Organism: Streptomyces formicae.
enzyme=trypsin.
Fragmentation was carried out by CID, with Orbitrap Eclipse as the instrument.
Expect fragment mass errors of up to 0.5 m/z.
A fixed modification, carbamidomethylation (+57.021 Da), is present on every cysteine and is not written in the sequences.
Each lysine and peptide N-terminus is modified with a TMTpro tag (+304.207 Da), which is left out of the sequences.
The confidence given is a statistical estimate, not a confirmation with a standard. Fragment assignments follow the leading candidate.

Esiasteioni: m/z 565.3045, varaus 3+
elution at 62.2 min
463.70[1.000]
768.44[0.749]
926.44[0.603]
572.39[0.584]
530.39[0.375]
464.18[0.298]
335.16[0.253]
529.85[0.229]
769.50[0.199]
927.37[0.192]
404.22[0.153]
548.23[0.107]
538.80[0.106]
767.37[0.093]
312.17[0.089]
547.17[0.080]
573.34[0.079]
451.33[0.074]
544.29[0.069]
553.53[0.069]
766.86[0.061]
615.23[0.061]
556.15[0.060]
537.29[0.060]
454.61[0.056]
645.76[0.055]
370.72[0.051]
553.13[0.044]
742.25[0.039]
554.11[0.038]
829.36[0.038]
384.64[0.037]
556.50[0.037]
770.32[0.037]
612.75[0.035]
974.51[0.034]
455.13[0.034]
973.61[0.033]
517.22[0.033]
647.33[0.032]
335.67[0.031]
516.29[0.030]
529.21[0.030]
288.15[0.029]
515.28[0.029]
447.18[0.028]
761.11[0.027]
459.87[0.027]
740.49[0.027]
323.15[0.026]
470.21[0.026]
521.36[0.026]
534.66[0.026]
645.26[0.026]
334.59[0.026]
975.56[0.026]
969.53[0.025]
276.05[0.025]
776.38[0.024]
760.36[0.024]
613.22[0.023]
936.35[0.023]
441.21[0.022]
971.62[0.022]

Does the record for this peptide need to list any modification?
None to report.

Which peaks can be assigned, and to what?
312.17 -> y2 +HR, 556.15 -> y4 +ED, 742.25 -> y5 +W, 829.36 -> y6 +S, 926.44 -> y7 +P, 463.70 -> y7 2+, 645.76 -> y11 2+, 404.22 -> b1 +V, 572.39 -> b3 +PA, 335.16 -> b4 2+ +P, 768.44 -> b5 +V, 760.36 -> b11 2+, 573.34 -> b3 isotope, 769.50 -> b5 isotope, 927.37 -> y7 isotope

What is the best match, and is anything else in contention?
1) VPAPVPSWEDHR 98%

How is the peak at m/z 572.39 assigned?
m/z 572.39 is b3: the first 3 residues (VPA), charge 1+.

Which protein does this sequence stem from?
Isopenicillin N-epimerase (KY5_0714, A0A291Q2A3), residues 266 to 277.

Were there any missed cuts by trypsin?
There are none.